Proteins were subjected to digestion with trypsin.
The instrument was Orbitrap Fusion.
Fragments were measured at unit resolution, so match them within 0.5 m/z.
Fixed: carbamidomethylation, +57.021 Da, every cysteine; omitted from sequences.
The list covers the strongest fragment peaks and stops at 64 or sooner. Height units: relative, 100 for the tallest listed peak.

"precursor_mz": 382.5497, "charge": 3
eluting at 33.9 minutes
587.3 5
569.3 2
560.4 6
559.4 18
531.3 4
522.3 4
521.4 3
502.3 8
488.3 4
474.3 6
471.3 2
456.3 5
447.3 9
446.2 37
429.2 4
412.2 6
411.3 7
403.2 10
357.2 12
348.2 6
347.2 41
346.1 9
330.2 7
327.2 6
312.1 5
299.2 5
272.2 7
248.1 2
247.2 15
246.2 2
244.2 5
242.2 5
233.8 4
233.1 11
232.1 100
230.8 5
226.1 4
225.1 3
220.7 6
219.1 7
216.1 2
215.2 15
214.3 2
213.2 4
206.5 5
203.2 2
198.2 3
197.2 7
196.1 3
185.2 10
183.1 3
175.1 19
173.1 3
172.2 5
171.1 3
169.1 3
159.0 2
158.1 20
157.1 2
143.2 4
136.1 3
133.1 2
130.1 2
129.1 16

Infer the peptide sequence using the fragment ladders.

The precursor ion at m/z 382.5497 carries charge 3+, so its neutral mass is 1144.627 Da.

y ions read from the C-terminal end; the starting point is water plus a proton (19.018):
y1 175.1: +156.1 = R
y2 232.1: +57.0 = G
y3 347.2: +115.1 = D
y4 446.2: +99.0 = V
y5 559.4: +113.2 = L/I
From the final y ion to the whole peptide (MH+): 586.2 = a gap (residues unknown)

Reading from the N-terminal end, the b series starts at a proton (1.007):
b2 242.2: +241.2 = a gap consistent with K/Q + L/I
b3 357.2: +115.0 = D
b4 488.3: +131.1 = M
b5 587.3: +99.0 = V

From these steps alone: [241.2 Da]DMVLVDGR. Read L as L or I.

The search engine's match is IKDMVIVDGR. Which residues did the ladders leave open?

- IK: calculated 241.179, observed 241.2
Peptide mass: 1144.627 Da (calculated).

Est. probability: 99%
Peak assignments:
y2	232.1
y3	347.2
y4	446.2
y1-NH3	158.1
y1	175.1
y5	559.4
b3	357.2
y4 isotope	447.3
y5 isotope	560.4
b2	242.2
b5	587.3
b4	488.3
b4-NH3	471.3